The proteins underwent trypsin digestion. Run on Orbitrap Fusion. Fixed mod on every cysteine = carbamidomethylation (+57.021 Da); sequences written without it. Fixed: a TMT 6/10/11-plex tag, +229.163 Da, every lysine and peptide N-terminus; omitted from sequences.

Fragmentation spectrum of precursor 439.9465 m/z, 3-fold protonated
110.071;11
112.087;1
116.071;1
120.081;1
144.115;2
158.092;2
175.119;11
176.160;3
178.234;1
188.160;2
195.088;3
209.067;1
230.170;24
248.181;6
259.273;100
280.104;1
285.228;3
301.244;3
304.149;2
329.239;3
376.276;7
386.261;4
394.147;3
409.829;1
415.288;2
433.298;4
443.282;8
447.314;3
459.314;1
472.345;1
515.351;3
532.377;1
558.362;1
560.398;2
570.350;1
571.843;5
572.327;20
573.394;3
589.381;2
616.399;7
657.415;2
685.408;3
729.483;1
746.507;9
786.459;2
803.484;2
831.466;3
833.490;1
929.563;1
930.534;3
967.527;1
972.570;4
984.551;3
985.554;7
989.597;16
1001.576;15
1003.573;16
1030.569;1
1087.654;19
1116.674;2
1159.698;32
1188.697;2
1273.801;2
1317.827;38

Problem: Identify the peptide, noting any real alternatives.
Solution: {"VGGEITKR": 0.99}

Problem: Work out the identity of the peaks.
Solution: 175.119 -> y(1)+ +R | 532.377 -> y(2)+ +K | 746.507 -> y(4)+ +IT | 989.597 -> y(7)+ +GGE | 329.239 -> b(1)+ +V | 386.261 -> b(2)+ +G | 443.282 -> b(3)+ +G | 572.327 -> b(4)+ +E | 685.408 -> b(5)+ +I | 786.459 -> b(6)+ +T | 158.092 -> y(1)-NH3+ | 515.351 -> y(2)-NH3+ | 616.399 -> y(3)-NH3+ | 729.483 -> y(4)-NH3+ | 972.570 -> y(7)-NH3+ | 301.244 -> a(1)+ | 415.288 -> a(3)+ | 657.415 -> a(5)+ | 1317.827 -> prec+ | 112.087 -> imm(R-NH3) | 230.170 -> whole tag